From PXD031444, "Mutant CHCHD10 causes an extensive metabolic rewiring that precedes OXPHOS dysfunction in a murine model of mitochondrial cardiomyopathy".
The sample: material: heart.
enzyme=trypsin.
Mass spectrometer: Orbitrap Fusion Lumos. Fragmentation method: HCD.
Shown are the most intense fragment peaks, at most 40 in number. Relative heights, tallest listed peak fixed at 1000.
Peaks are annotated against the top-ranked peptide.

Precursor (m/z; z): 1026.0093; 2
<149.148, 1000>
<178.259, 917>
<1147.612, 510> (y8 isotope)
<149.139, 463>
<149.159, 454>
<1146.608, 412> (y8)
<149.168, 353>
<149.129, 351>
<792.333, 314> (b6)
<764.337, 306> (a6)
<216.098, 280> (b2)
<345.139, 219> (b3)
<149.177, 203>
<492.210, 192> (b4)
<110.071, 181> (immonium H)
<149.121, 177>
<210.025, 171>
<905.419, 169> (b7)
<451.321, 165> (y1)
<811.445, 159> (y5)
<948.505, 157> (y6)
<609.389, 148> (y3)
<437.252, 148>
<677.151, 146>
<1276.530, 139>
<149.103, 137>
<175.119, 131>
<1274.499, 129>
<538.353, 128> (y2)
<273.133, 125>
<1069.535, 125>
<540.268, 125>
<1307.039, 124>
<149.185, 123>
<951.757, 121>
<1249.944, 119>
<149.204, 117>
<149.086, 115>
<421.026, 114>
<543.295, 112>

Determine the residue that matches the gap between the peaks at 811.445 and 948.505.
The residue matching the gap of 137.060 is histidine (H), residue mass 137.059.

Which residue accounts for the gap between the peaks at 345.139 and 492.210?
That is a gap of 147.071, so it matches phenylalanine (F) (residue mass 147.068).

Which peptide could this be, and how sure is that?
NTEFYHIPTHSDASK[TMTpro] (99%)

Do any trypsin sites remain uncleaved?
No.

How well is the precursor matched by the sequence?
The mass error is -2.0 ppm, as the calculated m/z is 1026.0113.